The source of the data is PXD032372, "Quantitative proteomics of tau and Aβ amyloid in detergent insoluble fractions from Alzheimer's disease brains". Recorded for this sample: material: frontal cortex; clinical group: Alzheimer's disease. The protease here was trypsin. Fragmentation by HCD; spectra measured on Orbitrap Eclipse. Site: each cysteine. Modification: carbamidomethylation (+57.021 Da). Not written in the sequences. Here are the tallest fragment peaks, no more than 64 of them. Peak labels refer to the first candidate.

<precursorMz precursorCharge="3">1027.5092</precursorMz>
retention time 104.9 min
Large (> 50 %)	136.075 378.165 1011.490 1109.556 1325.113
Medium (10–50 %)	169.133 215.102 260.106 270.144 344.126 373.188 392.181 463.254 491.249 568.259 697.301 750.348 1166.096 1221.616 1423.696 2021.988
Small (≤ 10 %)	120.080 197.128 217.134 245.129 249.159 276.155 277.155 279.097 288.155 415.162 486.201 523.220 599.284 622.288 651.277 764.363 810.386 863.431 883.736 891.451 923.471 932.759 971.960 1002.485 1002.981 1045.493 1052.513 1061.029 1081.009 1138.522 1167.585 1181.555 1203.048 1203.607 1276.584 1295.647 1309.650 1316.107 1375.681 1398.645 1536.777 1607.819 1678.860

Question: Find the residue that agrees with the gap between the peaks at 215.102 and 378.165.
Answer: The step is 163.063; tyrosine (Y) has residue mass 163.063 and matches it.

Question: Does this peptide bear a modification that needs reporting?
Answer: No modifications to list.

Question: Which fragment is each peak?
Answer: 276.155 -> y2+ +EK | 568.259 -> y4+ +YE | 697.301 -> y5+ +E | 810.386 -> y6+ +L | 923.471 -> y7+ +L | 1052.513 -> y8+ +E | 1181.555 -> y9+ +E | 1309.650 -> y10+ +K | 1423.696 -> y11+ +N | 1536.777 -> y12+ +L | 1607.819 -> y13+ +A | 1678.860 -> y14+ +A | 2021.988 -> y17+ +PMD | 1011.490 -> y17++ | 1061.029 -> y18++ +V | 1109.556 -> y19++ +P | 1166.096 -> y20++ +L | 1295.647 -> y22++ +MQ | 215.102 -> b2+ +VD | 378.165 -> b3+ +Y | 491.249 -> b4+ +I | 622.288 -> b5+ +M | 750.348 -> b6+ +Q | 863.431 -> b7+ +L | 1002.485 -> y17-H2O++ | 1002.981 -> y17-NH3++ | 1221.616 -> y21-NH3++ | 463.254 -> a4+ | 169.133 -> internal PV-CO | 197.128 -> internal PV | 245.129 -> internal IM | 249.159 -> internal YI-CO | 260.106 -> internal MQ | 277.155 -> internal YI | 279.097 -> internal DY | 344.126 -> internal PMD | 373.188 -> internal IMQ | 392.181 -> internal DYI | 415.162 -> internal PMDA | 486.201 -> internal PMDAA | 523.220 -> internal DYIM | 599.284 -> internal PMDAAL | 136.075 -> Imm-Y

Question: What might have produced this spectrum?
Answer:
  VDYIMQLPVPMDAALNKEELLEYEEK 0.99